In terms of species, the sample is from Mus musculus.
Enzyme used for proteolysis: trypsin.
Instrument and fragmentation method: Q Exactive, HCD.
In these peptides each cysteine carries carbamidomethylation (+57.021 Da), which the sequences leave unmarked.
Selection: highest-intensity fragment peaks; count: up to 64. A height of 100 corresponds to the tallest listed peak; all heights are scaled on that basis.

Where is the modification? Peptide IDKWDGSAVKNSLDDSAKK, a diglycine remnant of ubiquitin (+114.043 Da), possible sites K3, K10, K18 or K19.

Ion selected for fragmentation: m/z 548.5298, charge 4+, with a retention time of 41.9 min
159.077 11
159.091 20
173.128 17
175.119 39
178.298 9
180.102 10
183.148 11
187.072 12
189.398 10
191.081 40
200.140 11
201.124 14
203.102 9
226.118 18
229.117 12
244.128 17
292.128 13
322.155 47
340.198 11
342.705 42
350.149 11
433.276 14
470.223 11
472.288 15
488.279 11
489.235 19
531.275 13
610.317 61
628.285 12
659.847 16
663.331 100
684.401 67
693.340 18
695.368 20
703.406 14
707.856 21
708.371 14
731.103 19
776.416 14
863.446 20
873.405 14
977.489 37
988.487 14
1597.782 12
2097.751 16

K10, not K3, is consistent with y10(2+) at 610.317, y11(2+) at 659.847 and y12(2+) at 695.368. Ion(s) y4 at 433.276, y6 at 663.331 and y8 at 863.446: match for K10, no match for K18. For y4 at 433.276, y6 at 663.331 and y8 at 863.446, K10 gives a match and placement on K19 gives none. It sits on K10: IDKWDGSAVK[GG]NSLDDSAKK.

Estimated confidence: 0.99
Annotation: {"imm(W)": 159.091, "a2": 201.124, "b2": 229.117, "y4": 433.276, "y5-NH3": 531.275, "y10(2+)": 610.317, "y11(2+)": 659.847, "y6": 663.331, "y18(3+)": 693.340, "y12(2+)": 695.368, "y7": 776.416, "y8": 863.446, "b8": 873.405, "y9": 977.489}